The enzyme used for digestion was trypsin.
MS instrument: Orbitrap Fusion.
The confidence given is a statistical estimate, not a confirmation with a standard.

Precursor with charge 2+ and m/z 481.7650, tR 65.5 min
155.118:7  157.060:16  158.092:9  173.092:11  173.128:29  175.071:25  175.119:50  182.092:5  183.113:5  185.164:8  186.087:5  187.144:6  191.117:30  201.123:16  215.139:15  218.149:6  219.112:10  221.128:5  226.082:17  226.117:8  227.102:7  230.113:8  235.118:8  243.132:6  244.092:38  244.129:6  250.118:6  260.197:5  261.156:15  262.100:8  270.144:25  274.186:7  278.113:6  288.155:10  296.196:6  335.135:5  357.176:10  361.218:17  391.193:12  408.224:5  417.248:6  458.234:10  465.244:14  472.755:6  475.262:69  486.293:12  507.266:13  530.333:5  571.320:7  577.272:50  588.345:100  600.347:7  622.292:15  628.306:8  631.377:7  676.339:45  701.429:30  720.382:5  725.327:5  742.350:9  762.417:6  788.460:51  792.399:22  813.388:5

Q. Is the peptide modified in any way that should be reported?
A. The answer is no.

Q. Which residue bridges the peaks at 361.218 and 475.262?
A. The difference is 114.044, which corresponds to asparagine (N), residue mass 114.043.

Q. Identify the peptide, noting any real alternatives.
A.
1. SSSLLNSVR, high, 99%

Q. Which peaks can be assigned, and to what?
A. b2-H2O+ = 157.060 | y1-NH3+ = 158.092 | int(SL-CO) = 173.128 | b2+ = 175.071 | y1+ = 175.119 | int(SL-H2O) = 183.113 | int(SL) = 201.123 | b3-H2O+ = 244.092 | b3+ = 262.100 | int(SSL-H2O) = 270.144 | y2+ = 274.186 | int(SSL) = 288.155 | b4-H2O+ = 357.176 | y3+ = 361.218 | y4-NH3+ = 458.234 | prec-H2O++ = 472.755 | y4+ = 475.262 | y5-NH3+ = 571.320 | y5+ = 588.345 | y6+ = 701.429 | y7+ = 788.460
Likely also present: TAGLDAFNR/2 at m/z 482.75, with b2+ = 173.092 | b3+ = 230.113 | y4+ = 507.266 | y5+ = 622.292 | y7+ = 792.399